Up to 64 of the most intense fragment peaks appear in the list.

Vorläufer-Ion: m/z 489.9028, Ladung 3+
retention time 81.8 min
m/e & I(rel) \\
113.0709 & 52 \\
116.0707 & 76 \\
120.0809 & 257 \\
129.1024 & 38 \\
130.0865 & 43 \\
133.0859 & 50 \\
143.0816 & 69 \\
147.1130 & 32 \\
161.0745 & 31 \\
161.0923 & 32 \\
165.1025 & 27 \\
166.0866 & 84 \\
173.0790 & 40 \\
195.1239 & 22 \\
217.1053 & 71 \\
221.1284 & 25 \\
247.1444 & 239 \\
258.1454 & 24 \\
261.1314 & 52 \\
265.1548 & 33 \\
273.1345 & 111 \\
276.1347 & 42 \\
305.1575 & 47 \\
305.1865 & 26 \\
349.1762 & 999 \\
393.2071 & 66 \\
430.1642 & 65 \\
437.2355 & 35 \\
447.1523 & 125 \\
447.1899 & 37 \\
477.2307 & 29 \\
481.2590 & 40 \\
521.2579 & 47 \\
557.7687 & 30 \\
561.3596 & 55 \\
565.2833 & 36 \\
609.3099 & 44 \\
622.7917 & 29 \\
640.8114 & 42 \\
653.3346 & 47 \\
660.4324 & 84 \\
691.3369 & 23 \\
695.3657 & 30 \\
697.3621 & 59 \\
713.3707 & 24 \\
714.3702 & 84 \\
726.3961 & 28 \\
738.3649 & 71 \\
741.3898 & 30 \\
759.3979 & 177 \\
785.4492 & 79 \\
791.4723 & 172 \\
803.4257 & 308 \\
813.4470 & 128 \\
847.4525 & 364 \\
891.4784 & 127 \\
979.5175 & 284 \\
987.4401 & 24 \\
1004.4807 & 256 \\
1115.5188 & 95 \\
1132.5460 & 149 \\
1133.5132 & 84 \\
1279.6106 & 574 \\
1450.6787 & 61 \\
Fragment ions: 147.1130 (y1 +K); 726.3961 (y5); 1004.4807 (y7 +YD); 1132.5460 (y8 +Q); 1279.6106 (y9 +F); 129.1024 (y1-H2O); 130.0865 (y1-NH3); 258.1454 (y2-H2O); 1115.5188 (y8-NH3); 557.7687 (y8-H2O^2); 447.1899 (b4-NH3); 161.0923 (a2); 120.0809 (imm F)
Top candidate: STFQYDRFFEK, 99%
Mass error: +2.4 ppm
Bond coverage: 5 of 10
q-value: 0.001
Measured neutral mass: 1466.687 Da
Order not fixed by the main ion series: S1-T2, Y5-D6, R7-E10

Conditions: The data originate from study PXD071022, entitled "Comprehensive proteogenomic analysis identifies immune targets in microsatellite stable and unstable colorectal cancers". Species: Homo sapiens. Conditions of this sample: material: primary tumor tissue (colon); clinical group: colorectal adenocarcinoma; extract: HLA class I peptides (W6/32 immunoprecipitation). The peptides went into the measurement without being digested by a protease. Analysis was carried out on Orbitrap Ascend.